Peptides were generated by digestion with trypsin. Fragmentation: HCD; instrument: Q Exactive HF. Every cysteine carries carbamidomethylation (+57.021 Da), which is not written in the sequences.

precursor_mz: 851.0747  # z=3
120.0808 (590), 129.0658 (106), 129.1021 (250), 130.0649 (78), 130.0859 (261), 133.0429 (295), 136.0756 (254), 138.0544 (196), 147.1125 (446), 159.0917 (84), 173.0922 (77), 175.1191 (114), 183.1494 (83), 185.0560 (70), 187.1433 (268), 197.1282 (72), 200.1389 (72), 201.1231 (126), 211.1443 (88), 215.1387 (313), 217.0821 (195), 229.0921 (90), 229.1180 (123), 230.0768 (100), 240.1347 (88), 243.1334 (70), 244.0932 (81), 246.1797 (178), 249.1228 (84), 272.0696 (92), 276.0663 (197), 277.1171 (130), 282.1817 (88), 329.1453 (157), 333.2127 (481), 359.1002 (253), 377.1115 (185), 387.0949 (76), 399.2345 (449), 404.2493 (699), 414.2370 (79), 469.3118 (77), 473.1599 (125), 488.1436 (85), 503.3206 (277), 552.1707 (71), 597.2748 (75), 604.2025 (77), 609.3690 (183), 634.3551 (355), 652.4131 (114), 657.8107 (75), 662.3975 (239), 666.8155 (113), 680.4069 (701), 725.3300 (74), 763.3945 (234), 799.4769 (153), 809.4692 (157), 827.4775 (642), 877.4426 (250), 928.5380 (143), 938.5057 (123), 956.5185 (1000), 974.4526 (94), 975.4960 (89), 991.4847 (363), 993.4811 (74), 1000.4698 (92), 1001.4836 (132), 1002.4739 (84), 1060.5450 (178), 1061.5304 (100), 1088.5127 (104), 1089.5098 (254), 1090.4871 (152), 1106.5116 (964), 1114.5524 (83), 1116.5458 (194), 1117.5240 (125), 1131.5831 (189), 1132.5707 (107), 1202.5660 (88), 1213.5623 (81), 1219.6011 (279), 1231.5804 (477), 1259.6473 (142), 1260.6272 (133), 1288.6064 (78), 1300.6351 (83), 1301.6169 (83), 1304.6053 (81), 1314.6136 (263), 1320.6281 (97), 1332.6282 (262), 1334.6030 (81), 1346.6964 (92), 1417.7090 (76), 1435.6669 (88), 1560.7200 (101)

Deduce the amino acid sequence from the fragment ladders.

The precursor is at m/z 851.0747, its charge is 3+, and its neutral mass is 2550.202 Da.

y ions: C-terminus first, starting mass water plus a proton (19.018):
y1 147.1125: +128.0947 = K
y2 246.1797: +99.0672 = V
y3 333.2127: +87.0330 = S
y4 404.2493: +71.0366 = A
y5 503.3206: +99.0713 = V
y6 634.3551: +131.0345 = M
y7 763.3945: +129.0394 = E
y8 877.4426: +114.0481 = N
y9 991.4847: +114.0421 = N
y10 1106.5116: +115.0269 = D
y11 1219.6011: +113.0895 = L/I
y13 1435.6669: +216.0658 = perhaps D + T, or E + S (order unknown)
Gap from the last y ion to MH+: 1115.54 = an unread stretch

Starting from a proton (1.007), the b series reads from the N-terminus:
b2 243.1334: +242.1261 = perhaps E + L/I, or K + N (order unknown)
b3 399.2345: +156.1011 = R
b5 609.3690: +210.1345 = perhaps L/I + P (order unknown)
b6 680.4069: +71.0379 = A
b7 827.4775: +147.0706 = F
b8 956.5185: +129.0410 = E
b9 1116.5458: +160.0273 = C(+57.02)
b10 1231.5804: +115.0346 = D
b11 1332.6282: +101.0478 = T
b13 1560.7200: +228.0918 = perhaps D + L/I, or E + V, or M + P, or N + N (order unknown)

Combined: [242.1261 Da]R[210.1345 Da]AFECDTLDNNEMVASVK. These steps give only the mass of each gap. Read L as L or I.

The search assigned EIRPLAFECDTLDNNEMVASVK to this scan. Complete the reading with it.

EI accounts for the 242.1261 gap (calc. 242.127).
PL accounts for the 210.1345 gap (calc. 210.137).
Its calculated mass is 2550.209 Da, and the precursor gives 2550.202.

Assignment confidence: 99%
Fragment matches: 956.5185 b8, 1106.5116 y10, 680.4069 b6, 404.2493 y4, 827.4775 b7, 120.0808 imm F, 333.2127 y3, 1231.5804 b10, 399.2345 b3, 147.1125 y1, 991.4847 y9, 634.3551 y6, 215.1387 a2, 133.0429 imm C(cam), 1219.6011 y11, 503.3206 y5, 1314.6136 b11-H2O, 1332.6282 b11, 130.0859 y1-NH3, 359.1002 internal CDT-H2O, 877.4426 y8, 129.1021 y1-H2O, 662.3975 b6-H2O, 763.3945 y7, 276.0663 internal CD, 217.0821 internal DT, 1116.5458 b9, 377.1115 internal CDT, 609.3690 b5, 246.1797 y2, 809.4692 b7-H2O, 799.4769 a7, 277.1171 internal FE, 201.1231 internal LD-CO, 473.1599 internal DNNE, 938.5057 b8-H2O, 229.1180 internal LD, 652.4131 a6, 666.8155 b11^2+, 1088.5127 y10-H2O, 1560.7200 b13, 230.0768 internal DN, 1320.6281 y12, 974.4526 y9-NH3, 229.0921 internal NN, 1202.5660 y11-NH3, 282.1817 internal PLA, 1435.6669 y13, 211.1443 internal PL, 240.1347 b4-NH3^2+, 249.1228 internal FE-CO, 183.1494 internal PL-CO, 1213.5623 b10-H2O, 244.0932 internal NE, 414.2370 b7^2+, 657.8107 b11-H2O^2+, 552.1707 internal FECD, 243.1334 b2